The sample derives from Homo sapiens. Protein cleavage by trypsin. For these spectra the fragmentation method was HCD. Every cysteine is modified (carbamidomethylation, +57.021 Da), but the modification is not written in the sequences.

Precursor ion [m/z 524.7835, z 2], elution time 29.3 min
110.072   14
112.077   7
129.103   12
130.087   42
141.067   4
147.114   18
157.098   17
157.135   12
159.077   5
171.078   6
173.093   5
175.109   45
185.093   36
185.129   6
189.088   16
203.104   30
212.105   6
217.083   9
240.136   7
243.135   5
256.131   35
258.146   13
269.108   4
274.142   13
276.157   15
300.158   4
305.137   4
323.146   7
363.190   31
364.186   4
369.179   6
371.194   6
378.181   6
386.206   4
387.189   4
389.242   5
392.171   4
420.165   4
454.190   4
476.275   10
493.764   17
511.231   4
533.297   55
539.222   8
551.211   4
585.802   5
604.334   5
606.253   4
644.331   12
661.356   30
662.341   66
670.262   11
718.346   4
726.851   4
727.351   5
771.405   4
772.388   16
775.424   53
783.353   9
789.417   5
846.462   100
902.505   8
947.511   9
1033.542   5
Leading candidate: TTAIQ(+0.98)GISEK, 99%
PTMs: deamidation on Q5
Chemical formula: C44H77N11O18
Monoisotopic mass: 1047.5448 Da
Precursor error: +7.3 ppm
Explained intensity: 72%
Bond coverage: 9 of 9
Protein match: Rho GTPase-activating protein 7 (DLC1, Q96QB1)
Species: Homo sapiens
Residues whose order the peaks leave open: none
Annotated peaks:
129.103 y1-H2O
130.087 y1-NH3
147.114 y1
157.135 int(AI-CO)
173.093 int(TA)
175.109 a2
185.093 b2-H2O
185.129 int(AI)
189.088 int(SE-CO)
203.104 b2
217.083 int(SE)
243.135 int(IQ(+0.98))
256.131 b3-H2O
258.146 y2-H2O
274.142 b3
276.157 y2
300.158 int(IQ(+0.98)G)
363.190 y3
371.194 int(AIQ(+0.98)G)
387.189 int(Q(+0.98)GIS)
476.275 y4
533.297 y5
644.331 y6-H2O
662.341 y6
775.424 y7
846.462 y8
947.511 y9